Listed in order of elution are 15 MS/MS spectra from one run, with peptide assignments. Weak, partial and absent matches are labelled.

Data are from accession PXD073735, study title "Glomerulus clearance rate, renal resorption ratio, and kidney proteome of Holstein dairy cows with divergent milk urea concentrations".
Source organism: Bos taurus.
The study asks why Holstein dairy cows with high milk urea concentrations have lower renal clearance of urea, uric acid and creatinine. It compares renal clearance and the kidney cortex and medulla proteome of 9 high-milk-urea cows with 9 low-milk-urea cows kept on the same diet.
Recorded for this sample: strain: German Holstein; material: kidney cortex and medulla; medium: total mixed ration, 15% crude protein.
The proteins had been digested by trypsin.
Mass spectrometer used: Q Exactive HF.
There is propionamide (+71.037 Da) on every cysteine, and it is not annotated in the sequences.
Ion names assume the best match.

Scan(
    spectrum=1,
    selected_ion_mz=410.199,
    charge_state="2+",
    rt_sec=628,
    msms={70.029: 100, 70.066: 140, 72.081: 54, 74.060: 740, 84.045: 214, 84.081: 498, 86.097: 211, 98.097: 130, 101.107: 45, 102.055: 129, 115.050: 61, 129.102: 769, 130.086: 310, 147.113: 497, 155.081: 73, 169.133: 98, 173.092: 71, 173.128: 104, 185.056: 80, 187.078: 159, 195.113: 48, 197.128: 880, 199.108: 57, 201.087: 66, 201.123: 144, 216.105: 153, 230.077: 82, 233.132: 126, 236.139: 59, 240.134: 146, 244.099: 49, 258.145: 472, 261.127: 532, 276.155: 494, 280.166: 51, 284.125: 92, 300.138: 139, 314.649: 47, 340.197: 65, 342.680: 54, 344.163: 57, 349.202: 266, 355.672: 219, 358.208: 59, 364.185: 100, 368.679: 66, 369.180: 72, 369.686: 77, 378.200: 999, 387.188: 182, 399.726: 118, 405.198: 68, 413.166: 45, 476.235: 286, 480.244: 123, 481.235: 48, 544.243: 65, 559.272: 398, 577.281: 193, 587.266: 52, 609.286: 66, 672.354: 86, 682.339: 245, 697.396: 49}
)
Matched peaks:
* 84.045 = immonium E-18
* 84.081 = immonium K-17
* 86.097 = immonium L/I
* 101.107 = immonium K
* 102.055 = immonium E
* 129.102 = y1-18
* 130.086 = y1-17
* 147.113 = y1
* 197.128 = b2-64
* 233.132 = a2
* 258.145 = y2-18
* 261.127 = b2
* 276.155 = y2
* 280.166 = b3-64
* 284.125 = int T[Dehydrated]AE
* 344.163 = b3
* 378.200 = precursor-64(2+)
* 387.188 = y3-18
* 405.198 = y3
* 413.166 = int T[Dehydrated]AEE
* 476.235 = y4
* 480.244 = b5-64
* 544.243 = b5
* 559.272 = y5
* 609.286 = b6-64
* 672.354 = y6
Best candidate: M[Oxidation]LT[Dehydrated]AEEK
P(correct): 0.85
Could also be: other (prob. 0.15)
Share of listed intensity explained: 63%; Bond coverage: 6 of 6; Measured neutral mass: 818.383 Da

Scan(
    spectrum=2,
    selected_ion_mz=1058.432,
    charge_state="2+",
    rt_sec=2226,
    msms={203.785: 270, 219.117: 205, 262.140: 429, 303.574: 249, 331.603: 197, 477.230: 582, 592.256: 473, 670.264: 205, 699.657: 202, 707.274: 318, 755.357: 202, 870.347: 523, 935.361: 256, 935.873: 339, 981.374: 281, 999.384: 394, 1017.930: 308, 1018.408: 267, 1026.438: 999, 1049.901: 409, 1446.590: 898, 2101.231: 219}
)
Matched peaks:
* 219.117 = a2
* 262.140 = y2
* 477.230 = y4
* 592.256 = y5
* 670.264 = b6
* 707.274 = y6
* 870.347 = y7
* 935.361 = y16(2+)
* 981.374 = y8-18
* 999.384 = y8
* 1018.408 = b9
* 1026.438 = precursor-64(2+)
* 1049.901 = precursor-17(2+)
* 1446.590 = y12
Best candidate: M[Oxidation]VNN[Deamidated]GHSFNVEYDDSQDK
P(correct): 0.85
Could also be: M[Oxidation]VN[Deamidated]NGHSFNVEYDDSQDK (prob. 0.10)
Too few site-determining ions to place the modification firmly.
Share of listed intensity explained: 76%; Bond coverage: 9 of 17; Measured neutral mass: 2114.849 Da

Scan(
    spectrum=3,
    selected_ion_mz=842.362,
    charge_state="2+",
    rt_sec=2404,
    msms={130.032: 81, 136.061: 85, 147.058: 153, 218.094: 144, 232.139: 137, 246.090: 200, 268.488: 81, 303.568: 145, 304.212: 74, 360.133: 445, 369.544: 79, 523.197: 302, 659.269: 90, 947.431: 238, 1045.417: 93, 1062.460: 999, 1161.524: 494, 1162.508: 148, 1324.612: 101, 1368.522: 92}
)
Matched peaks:
* 147.058 = a1
* 218.094 = a2
* 232.139 = y2
* 246.090 = b2
* 360.133 = b3
* 523.197 = b4
* 947.431 = y9
* 1045.417 = y10-17
* 1062.460 = y10
* 1161.524 = y11
* 1324.612 = y12
Best candidate: CANYVN[Deamidated]GNMENAVGR
P(correct): 0.90
Share of listed intensity explained: 79%; Bond coverage: 6 of 14; Measured neutral mass: 1682.709 Da

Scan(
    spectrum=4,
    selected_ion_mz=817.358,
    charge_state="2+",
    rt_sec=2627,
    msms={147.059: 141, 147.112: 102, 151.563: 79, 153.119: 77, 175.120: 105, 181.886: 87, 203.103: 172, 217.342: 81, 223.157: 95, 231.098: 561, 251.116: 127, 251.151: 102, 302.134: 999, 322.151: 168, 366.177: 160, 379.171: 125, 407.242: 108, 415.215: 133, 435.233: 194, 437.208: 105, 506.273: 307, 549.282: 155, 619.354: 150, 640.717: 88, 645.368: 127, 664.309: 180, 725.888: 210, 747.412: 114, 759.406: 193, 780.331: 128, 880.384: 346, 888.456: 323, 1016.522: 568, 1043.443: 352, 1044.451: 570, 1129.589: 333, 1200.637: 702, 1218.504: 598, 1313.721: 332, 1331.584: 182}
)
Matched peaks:
* 175.120 = y1
* 203.103 = a2
* 231.098 = b2
* 302.134 = b3
* 415.215 = b4
* 549.282 = y5
* 664.309 = y6
* 880.384 = y8
* 1043.443 = y9
* 1044.451 = y9+i
Best candidate: TEALCYTDDTAMAR picked at isotope +2
P(correct): 0.99
Share of listed intensity explained: 37%; Bond coverage: 8 of 13; Measured neutral mass: 1632.701 Da (M+2 peak)

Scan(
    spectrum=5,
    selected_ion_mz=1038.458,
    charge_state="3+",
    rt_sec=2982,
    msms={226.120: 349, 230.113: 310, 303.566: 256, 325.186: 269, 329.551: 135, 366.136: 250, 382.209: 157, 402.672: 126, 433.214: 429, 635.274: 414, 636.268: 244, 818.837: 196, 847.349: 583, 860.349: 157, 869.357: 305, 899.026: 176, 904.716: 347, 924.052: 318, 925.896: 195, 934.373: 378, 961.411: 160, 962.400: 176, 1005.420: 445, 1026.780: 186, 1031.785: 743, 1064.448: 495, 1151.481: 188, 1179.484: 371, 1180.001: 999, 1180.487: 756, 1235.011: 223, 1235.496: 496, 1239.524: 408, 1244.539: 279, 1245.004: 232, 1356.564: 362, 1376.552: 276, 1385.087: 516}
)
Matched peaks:
* 226.120 = int PQ
* 230.113 = b2
* 325.186 = b3-18
* 382.209 = b4-18
* 433.214 = y4
* 635.274 = y6
* 847.349 = y8
* 860.349 = y17-17(2+)
* 1005.420 = y10
* 1031.785 = precursor-17(3+)
* 1179.484 = y23(2+)
* 1235.011 = y24-17(2+)
* 1239.524 = y12
* 1244.539 = b12-17
Best candidate: QTLGPQQGCGGYLTGSDHSFASPDSDSNGR picked at isotope +3
P(correct): 0.70
Could also be: QTLGPQ[Deamidated]QGCGGYLTGSDHSFASPDSDSNGR picked at isotope +2 (prob. 0.10); QTLGPQQ[Deamidated]GCGGYLTGSDHSFASPDSDSNGR picked at isotope +2 (prob. 0.05)
Either deamidation, or the instrument picked a heavier isotope.
Measured neutral mass: 3112.352 Da (M+3 peak)

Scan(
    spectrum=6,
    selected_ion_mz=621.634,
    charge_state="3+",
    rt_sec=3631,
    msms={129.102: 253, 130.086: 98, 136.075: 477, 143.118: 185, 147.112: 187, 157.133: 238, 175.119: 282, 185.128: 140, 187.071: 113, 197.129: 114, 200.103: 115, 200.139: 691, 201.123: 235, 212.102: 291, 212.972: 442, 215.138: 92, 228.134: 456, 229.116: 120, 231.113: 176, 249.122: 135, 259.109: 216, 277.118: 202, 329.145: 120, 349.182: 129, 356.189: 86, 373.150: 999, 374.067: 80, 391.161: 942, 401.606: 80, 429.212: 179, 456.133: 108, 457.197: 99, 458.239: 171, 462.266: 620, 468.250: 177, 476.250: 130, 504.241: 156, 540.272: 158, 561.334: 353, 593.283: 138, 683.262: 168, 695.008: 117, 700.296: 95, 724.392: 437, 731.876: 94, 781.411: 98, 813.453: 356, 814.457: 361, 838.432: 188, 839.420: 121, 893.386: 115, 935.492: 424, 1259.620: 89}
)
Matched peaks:
* 136.075 = immonium Y
* 175.119 = y1
* 200.139 = a2
* 228.134 = b2
* 349.182 = y3
* 356.189 = b3
* 462.266 = y4
* 468.250 = y8(2+)
* 561.334 = y5
* 683.262 = b7-17
* 724.392 = y6
* 838.432 = y7
* 935.492 = y8
Best candidate: NLQGGDDLDPNYVLSSR
P(correct): 0.99
Share of listed intensity explained: 35%; Bond coverage: 9 of 16; Measured neutral mass: 1861.880 Da; Peptide ends: one end was not made by the enzyme

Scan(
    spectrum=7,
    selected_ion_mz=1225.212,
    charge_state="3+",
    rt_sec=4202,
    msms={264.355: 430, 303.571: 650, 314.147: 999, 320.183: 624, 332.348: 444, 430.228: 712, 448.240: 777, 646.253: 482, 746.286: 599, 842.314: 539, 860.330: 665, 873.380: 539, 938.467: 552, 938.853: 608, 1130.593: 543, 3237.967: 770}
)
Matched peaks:
* 314.147 = b3
* 320.183 = y3
* 430.228 = y4-18
* 448.240 = y4
* 746.286 = b7
* 842.314 = b8-18
* 860.330 = b8
Best candidate: NQASSEENPYGSVDLNKGENNSGFQN[Deamidated]IDDVQTSL picked at isotope +2
P(correct): 0.15
Could also be: NQASSEENPYGSVDLNKGENN[Deamidated]SGFQNIDDVQTSL picked at isotope +2 (prob. 0.15); NQASSEENPYGSVDLNKGEN[Deamidated]NSGFQNIDDVQTSL picked at isotope +2 (prob. 0.15); NQASSEENPYGSVDLN[Deamidated]KGENNSGFQNIDDVQTSL picked at isotope +2 (prob. 0.10); other (prob. 0.45)
Measured neutral mass: 3672.614 Da (M+2 peak)

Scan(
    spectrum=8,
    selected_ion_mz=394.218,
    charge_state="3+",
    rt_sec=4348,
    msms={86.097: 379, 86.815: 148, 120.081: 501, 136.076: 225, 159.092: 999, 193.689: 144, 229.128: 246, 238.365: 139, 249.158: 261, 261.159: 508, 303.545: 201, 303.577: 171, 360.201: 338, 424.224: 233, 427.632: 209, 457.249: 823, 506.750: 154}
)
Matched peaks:
* 86.097 = immonium L/I
* 120.081 = immonium F
* 136.076 = immonium Y
* 159.092 = immonium W
* 229.128 = y4(2+)
* 261.159 = b2
* 360.201 = y3
* 424.224 = b3
* 457.249 = y4
Best candidate: FLYLWPNAR picked at isotope +1
P(correct): 0.95
Share of listed intensity explained: 75%; Bond coverage: 4 of 8; Measured neutral mass: 1179.632 Da (M+1 peak)

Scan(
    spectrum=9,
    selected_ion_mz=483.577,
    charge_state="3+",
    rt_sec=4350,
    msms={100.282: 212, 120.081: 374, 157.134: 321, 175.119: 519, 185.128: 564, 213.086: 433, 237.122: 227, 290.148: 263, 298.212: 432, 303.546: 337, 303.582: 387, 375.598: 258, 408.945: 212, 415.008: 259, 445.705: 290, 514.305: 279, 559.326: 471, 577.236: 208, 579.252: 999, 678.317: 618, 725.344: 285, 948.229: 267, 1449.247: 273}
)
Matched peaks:
* 120.081 = immonium F
* 157.134 = a2
* 175.119 = y1
* 185.128 = b2
* 213.086 = int PD
* 290.148 = y2
* 298.212 = b3
* 445.705 = y7(2+)
* 559.326 = b5
* 579.252 = y4
* 678.317 = y5
Best candidate: LALFNPDVSW[Oxidation]DR
P(correct): 0.75
Could also be: other (prob. 0.25)
Measured neutral mass: 1447.709 Da

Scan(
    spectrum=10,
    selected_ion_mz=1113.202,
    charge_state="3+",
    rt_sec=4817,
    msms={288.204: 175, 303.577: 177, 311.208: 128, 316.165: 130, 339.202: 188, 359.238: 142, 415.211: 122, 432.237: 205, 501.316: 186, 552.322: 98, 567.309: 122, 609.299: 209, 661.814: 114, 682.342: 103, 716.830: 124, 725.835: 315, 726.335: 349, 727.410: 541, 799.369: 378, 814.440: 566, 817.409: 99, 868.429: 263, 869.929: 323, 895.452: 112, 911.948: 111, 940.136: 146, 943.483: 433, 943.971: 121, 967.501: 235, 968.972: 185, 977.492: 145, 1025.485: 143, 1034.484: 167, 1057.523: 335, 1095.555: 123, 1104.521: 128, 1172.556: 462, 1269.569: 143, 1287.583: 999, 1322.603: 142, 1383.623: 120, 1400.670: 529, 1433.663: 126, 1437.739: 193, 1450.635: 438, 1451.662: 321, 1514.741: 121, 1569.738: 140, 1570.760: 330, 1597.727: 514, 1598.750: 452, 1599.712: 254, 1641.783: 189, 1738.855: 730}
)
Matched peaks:
* 288.204 = y2
* 316.165 = int FPA
* 339.202 = int PAGL
* 359.238 = y3
* 415.211 = b3-17
* 432.237 = b3
* 501.316 = y5
* 567.309 = int PAGLID
* 716.830 = b12-18(2+)
* 725.835 = b12(2+)
* 726.335 = b12(2+)+i
* 727.410 = y7
* 799.369 = b13(2+)
* 814.440 = y8
* 869.929 = y17(2+)
* 943.483 = y9
* 1034.484 = b9
* 1057.523 = y10
* 1172.556 = y11
* 1269.569 = y12-18
* 1287.583 = y12
* 1383.623 = y13-17
* 1400.670 = y13
* 1450.635 = b12
* 1569.738 = a13
* 1570.760 = y15
* 1597.727 = b13
* 1641.783 = y16
* 1738.855 = y17
Best candidate: QFRPPMGGYCLEFPAGLIDDNESPEAAALR picked at isotope +2
P(correct): 0.99
Share of listed intensity explained: 69%; Bond coverage: 16 of 29; Measured neutral mass: 3336.584 Da (M+2 peak)

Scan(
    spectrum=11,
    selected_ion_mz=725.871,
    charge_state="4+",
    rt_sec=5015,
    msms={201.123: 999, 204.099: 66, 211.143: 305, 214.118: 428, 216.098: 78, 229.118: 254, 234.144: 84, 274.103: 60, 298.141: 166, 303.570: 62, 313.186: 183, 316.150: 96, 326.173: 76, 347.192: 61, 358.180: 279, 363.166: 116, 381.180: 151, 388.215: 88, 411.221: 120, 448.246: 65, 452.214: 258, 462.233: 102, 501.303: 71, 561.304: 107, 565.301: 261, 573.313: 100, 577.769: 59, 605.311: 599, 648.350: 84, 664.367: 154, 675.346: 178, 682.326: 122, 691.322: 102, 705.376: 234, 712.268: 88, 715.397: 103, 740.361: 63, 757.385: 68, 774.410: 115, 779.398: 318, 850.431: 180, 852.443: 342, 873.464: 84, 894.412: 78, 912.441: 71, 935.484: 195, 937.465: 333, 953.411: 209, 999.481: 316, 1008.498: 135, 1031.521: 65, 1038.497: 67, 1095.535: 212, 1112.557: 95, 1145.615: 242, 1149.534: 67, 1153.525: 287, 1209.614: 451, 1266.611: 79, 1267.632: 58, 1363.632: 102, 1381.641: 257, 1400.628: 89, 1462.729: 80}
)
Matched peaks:
* 201.123 = a2
* 211.143 = int PL
* 229.118 = b2
* 298.141 = b3-18
* 316.150 = b3
* 347.192 = y3
* 358.180 = int PLM[Oxidation]
* 411.221 = b4-18
* 573.313 = y11-64(2+)
* 605.311 = y11(2+)
* 648.350 = y6
* 691.322 = b12(2+)
* 705.376 = y7
* 852.443 = y8
* 935.484 = y9-64
* 999.481 = y9
* 1038.497 = b9
* 1095.535 = y10-17
* 1112.557 = y10
* 1145.615 = y11-64
* 1153.525 = b10
* 1209.614 = y11
* 1266.611 = b11
* 1363.632 = b12-18
* 1381.641 = b12
Best candidate: DISILQCHGDLDPLVPLM[Oxidation]FGSLTAEK picked at isotope +1
P(correct): 0.99
Share of listed intensity explained: 55%; Bond coverage: 13 of 25; Measured neutral mass: 2899.455 Da (M+1 peak)

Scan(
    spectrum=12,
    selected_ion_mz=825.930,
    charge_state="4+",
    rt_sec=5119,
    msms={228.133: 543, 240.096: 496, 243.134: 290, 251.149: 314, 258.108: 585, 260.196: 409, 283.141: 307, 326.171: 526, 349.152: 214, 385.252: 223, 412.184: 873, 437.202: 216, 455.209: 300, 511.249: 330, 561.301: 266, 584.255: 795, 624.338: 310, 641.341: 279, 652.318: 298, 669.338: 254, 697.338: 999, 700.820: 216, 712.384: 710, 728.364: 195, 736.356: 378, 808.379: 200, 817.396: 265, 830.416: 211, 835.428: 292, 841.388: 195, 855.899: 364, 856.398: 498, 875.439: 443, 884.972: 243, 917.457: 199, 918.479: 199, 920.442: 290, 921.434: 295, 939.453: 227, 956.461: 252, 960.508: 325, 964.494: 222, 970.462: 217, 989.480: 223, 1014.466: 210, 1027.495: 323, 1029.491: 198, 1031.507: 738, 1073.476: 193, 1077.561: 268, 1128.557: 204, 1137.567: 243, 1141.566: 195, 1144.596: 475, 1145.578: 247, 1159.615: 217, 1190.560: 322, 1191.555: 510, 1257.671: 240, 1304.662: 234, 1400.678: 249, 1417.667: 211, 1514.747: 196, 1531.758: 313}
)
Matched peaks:
* 251.149 = b2
* 260.196 = y2
* 283.141 = int PNA
* 349.152 = int NYA
* 412.184 = int PNAE
* 511.249 = int PNAEV
* 561.301 = y4
* 641.341 = b5
* 652.318 = b11(2+)
* 700.820 = b12-17(2+)
* 712.384 = b6
* 875.439 = b7
* 917.457 = y7
* 989.480 = b8
* 1031.507 = y8
* 1077.561 = b19(2+)
* 1144.596 = y9
* 1190.560 = b10
* 1191.555 = b10+i
* 1257.671 = y10
* 1400.678 = b12-17
* 1417.667 = b12
Best candidate: HLLNYAYNSNINIPNAEVLLNNEIDWLK picked at isotope +3
P(correct): 0.95
Share of listed intensity explained: 38%; Bond coverage: 14 of 27; Measured neutral mass: 3299.691 Da (M+3 peak)

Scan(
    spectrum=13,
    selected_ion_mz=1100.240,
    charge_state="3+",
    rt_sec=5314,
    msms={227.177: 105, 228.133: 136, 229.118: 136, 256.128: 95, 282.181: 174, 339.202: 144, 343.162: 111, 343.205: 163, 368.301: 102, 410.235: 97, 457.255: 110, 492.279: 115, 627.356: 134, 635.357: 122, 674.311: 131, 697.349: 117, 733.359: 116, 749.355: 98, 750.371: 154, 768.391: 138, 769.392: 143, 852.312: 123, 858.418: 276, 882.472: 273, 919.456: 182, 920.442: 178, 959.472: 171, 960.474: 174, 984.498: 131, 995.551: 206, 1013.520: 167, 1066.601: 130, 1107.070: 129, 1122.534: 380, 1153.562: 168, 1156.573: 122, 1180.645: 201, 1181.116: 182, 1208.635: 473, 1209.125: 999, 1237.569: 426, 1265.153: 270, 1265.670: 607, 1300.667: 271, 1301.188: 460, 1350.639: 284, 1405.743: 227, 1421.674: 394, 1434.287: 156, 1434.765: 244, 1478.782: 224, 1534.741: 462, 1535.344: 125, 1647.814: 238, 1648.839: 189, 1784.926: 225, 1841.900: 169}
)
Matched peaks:
* 228.133 = int IN
* 229.118 = b2
* 282.181 = int PLA
* 339.202 = int GPLA
* 343.162 = b4
* 343.205 = y3
* 457.255 = y4
* 627.356 = y6
* 697.349 = b8
* 750.371 = b9-18
* 768.391 = b9
* 769.392 = b9+i
* 858.418 = y8
* 959.472 = y9
* 960.474 = y9+i
* 1013.520 = y19(2+)
* 1122.534 = y10
* 1208.635 = y23(2+)
* 1237.569 = y11
* 1265.153 = y24(2+)
* 1300.667 = y25(2+)
* 1350.639 = y12
* 1405.743 = y27(2+)
* 1421.674 = y13
* 1434.287 = y28(2+)
* 1534.741 = y14
* 1784.926 = y16
* 1841.900 = y17
Best candidate: DLGGSGPLAIGFSVALGHLLAIDYTGCGINPAR picked at isotope +2
P(correct): 0.99
Share of listed intensity explained: 50%; Bond coverage: 20 of 32; Measured neutral mass: 3297.698 Da (M+2 peak)

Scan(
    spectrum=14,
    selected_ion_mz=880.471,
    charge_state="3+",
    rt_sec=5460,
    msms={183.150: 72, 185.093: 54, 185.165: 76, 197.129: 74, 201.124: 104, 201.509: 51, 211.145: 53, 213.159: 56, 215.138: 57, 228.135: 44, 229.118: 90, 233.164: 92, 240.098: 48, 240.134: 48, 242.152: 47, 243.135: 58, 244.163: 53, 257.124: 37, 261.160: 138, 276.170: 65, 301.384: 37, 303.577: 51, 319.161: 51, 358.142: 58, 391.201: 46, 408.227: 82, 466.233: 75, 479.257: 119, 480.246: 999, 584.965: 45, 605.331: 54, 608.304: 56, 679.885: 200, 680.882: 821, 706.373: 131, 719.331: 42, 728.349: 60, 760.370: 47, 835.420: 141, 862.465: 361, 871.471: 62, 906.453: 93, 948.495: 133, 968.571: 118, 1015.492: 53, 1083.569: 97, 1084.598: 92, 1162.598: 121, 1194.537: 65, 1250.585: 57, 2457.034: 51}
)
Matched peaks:
* 233.164 = a2
* 261.160 = b2
* 319.161 = y3
* 408.227 = b3
* 466.233 = y4
* 608.304 = y6
* 719.331 = y7-17
* 835.420 = y8
* 906.453 = y9
* 1162.598 = y11
Best candidate: FLFLVGGFAEAPLLQQAVQAAFGDK picked at isotope +2
P(correct): 0.85
Could also be: other (prob. 0.15)
Share of listed intensity explained: 16%; Bond coverage: 8 of 24; Measured neutral mass: 2638.391 Da (M+2 peak)

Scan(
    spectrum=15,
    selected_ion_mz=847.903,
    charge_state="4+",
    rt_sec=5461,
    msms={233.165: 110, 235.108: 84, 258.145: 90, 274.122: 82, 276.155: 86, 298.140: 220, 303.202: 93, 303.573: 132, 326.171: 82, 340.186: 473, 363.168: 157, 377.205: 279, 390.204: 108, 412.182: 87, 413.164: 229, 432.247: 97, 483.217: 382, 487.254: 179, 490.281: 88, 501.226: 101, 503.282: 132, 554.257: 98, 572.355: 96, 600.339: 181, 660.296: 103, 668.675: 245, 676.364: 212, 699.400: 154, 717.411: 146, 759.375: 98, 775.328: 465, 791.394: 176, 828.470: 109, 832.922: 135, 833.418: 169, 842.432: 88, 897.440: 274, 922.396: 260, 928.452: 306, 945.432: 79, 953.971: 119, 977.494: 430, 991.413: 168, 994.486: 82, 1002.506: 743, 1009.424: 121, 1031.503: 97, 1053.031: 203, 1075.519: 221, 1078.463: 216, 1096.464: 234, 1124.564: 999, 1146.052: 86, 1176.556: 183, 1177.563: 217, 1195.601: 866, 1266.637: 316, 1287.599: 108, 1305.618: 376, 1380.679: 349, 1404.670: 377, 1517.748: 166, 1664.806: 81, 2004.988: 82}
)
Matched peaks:
* 235.108 = int FS
* 258.145 = y2-18
* 276.155 = y2
* 298.140 = int PEA
* 340.186 = int PLE
* 363.168 = b3
* 377.205 = y3
* 390.204 = int LEF
* 413.164 = int PEAD
* 487.254 = int PLEF
* 490.281 = y4
* 503.282 = int LEFL
* 600.339 = int PLEFL
* 660.296 = b6
* 668.675 = y16(3+)
* 676.364 = y5
* 759.375 = y12(2+)
* 775.328 = b7
* 791.394 = y6
* 832.922 = y13(2+)
* 833.418 = y13(2+)+i
* 897.440 = y14(2+)
* 922.396 = b8
* 928.452 = y7
* 945.432 = b9-64
* 953.971 = y15(2+)
* 991.413 = b9-18
* 1002.506 = y16(2+)
* 1009.424 = b9
* 1053.031 = y17(2+)
* 1075.519 = y8
* 1078.463 = b10-18
* 1096.464 = b10
* 1146.052 = y18(2+)
* 1176.556 = y9
* 1177.563 = y9+i
* 1287.599 = y10-18
* 1305.618 = y10
* 1404.670 = y11
* 1517.748 = y12
* 1664.806 = y13
Best candidate: KSM[Oxidation]PEADFSSWTPLEFLVETFHDWITEK picked at isotope +2
P(correct): 0.99
Share of listed intensity explained: 62%; Bond coverage: 22 of 27; Measured neutral mass: 3387.583 Da (M+2 peak)